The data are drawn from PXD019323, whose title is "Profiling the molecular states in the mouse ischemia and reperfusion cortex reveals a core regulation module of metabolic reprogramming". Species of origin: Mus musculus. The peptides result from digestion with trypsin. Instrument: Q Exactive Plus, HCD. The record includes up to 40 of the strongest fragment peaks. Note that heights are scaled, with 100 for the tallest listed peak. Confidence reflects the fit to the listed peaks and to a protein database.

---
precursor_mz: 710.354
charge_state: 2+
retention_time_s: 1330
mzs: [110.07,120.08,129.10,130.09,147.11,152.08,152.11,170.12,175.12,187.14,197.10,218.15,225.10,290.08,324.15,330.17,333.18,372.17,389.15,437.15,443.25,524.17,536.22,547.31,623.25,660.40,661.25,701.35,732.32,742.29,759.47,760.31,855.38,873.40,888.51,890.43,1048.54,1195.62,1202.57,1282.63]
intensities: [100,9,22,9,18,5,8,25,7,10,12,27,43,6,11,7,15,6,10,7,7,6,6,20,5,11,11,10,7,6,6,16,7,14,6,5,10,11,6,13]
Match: HSFC[+57.0215]EVLK[+86.0368]DAK (prob. 90%)
Mods: carbamidomethylation on C4 and hydroxyisobutyrylation on K8
Elemental formula: C62H98N16O20S
Calculated mass: 1418.6864 Da
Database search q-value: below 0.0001
Organism: Mus musculus
Residues whose order the peaks leave open: none
Labelled peaks:
110.07	imm H
225.10	b2
218.15	y2
129.10	y1-18
547.31	y4
147.11	y1
760.31	b6
333.18	y3
873.40	b7
1282.63	y10
197.10	a2
661.25	b5
1195.62	y9
660.40	y5
701.35	precursor-18(2+)
389.15	internal-C[+57.0215]EV
1048.54	y8
130.09	y1-17
120.08	imm F
330.17	internal-K[+86.0368]D
732.32	a6
443.25	internal-LK[+86.0368]D
437.15	internal-FC[+57.0215]E
888.51	y7
742.29	b6-18
372.17	b3
290.08	internal-C[+57.0215]E